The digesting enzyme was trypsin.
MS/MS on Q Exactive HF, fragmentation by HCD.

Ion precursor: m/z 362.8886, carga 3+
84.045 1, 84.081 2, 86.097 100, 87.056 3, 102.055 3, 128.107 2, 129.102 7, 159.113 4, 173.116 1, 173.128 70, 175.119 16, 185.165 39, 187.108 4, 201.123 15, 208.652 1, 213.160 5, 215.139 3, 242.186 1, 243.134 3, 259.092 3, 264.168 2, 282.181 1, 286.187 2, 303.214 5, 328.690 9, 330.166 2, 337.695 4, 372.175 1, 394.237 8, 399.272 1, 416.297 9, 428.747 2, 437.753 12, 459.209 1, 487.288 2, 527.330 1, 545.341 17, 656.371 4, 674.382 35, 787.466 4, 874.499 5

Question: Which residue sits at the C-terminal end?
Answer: R, that is, arginine.

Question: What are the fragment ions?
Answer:
- y(1), 175.119
- y(2), 303.214
- y(3), 416.297
- y(3)^2, 208.652
- y(4), 545.341
- y(5), 674.382
- y(5)^2, 337.695
- y(6), 787.466
- y(6)^2, 394.237
- y(7), 874.499
- y(7)^2, 437.753
- y(8)^2, 487.288
- b(2), 213.160
- y(2)-NH3, 286.187
- y(3)-NH3, 399.272
- y(4)-H2O, 527.330
- y(4)-H2O^2, 264.168
- y(5)-H2O, 656.371
- y(5)-H2O^2, 328.690
- y(7)-H2O^2, 428.747
- b(3)-H2O, 282.181
- a(2), 185.165
- internal-VS-CO, 159.113
- internal-SL-CO, 173.128
- internal-VS, 187.108
- internal-SL, 201.123
- internal-LE-CO, 215.139
- internal-LK, 242.186
- internal-LE, 243.134
- internal-EE, 259.092
- internal-SLE, 330.166
- internal-LEE, 372.175
- internal-SLEE, 459.209
- immonium E-H2O, 84.045
- immonium K-NH3, 84.081
- immonium L/I, 86.097
- immonium E, 102.055

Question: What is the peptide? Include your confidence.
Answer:
1) LVSLEELKR | very strong

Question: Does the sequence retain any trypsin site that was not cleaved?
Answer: 1, located after K8.

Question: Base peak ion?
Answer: Assignment for m/z 86.097: immonium L/I, i.e. the immonium ion of leucine or isoleucine.